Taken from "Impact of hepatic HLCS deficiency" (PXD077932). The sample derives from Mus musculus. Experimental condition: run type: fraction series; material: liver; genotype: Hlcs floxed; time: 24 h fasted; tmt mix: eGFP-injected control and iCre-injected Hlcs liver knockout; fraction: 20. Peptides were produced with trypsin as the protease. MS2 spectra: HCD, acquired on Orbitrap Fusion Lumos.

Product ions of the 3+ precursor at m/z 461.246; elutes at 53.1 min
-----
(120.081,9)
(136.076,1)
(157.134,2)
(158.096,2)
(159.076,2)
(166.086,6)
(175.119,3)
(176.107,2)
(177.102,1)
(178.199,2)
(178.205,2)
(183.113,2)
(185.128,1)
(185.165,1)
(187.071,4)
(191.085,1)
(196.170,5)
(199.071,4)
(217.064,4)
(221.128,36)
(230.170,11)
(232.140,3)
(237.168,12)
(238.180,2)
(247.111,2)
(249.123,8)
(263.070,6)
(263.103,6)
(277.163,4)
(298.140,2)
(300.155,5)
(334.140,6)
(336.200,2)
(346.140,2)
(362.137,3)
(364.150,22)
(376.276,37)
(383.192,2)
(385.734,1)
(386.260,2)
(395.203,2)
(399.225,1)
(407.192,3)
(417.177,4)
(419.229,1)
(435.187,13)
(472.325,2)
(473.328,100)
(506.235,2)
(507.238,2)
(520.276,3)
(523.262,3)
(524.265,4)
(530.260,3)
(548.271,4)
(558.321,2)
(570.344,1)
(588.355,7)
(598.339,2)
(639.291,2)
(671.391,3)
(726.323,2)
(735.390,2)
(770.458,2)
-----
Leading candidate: TFDAIVM[+15.9949]DPK[+229.1629] (0.99)
Mods: oxidation on M7 and a TMT 6/10/11-plex tag on K10
Molecular formula: C59[13C]4H101N12[15N]O19S
Calculated monoisotopic mass: 1380.7162 Da
Share of listed intensity explained: 80%
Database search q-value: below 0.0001
Species: Mus musculus
Precursor neutral mass: 1380.716 Da
Order not fixed by the main ion series: T1-F2
Peak labels: 120.081 -> immonium F, 157.134 -> internal AI-CO, 159.076 -> internal DA-CO, 185.128 -> internal AI, 187.071 -> internal DA, 221.128 -> a2, 230.170 -> whole tag, 237.168 -> y2++, 247.111 -> internal VM[+15.9949], 249.123 -> b2, 263.070 -> internal M[+15.9949]D, 263.103 -> internal FD, 300.155 -> internal DAI, 334.140 -> internal FDA, 346.140 -> b3-H2O, 362.137 -> internal VM[+15.9949]D, 364.150 -> b3, 376.276 -> y1, 399.225 -> internal DAIV, 407.192 -> a4, 417.177 -> b4-H2O, 435.187 -> b4, 473.328 -> y2, 520.276 -> a5, 530.260 -> b5-H2O, 548.271 -> b5, 570.344 -> y3-H2O, 588.355 -> y3, 671.391 -> y4-CH4SO, 735.390 -> y4, 770.458 -> y5-CH4SO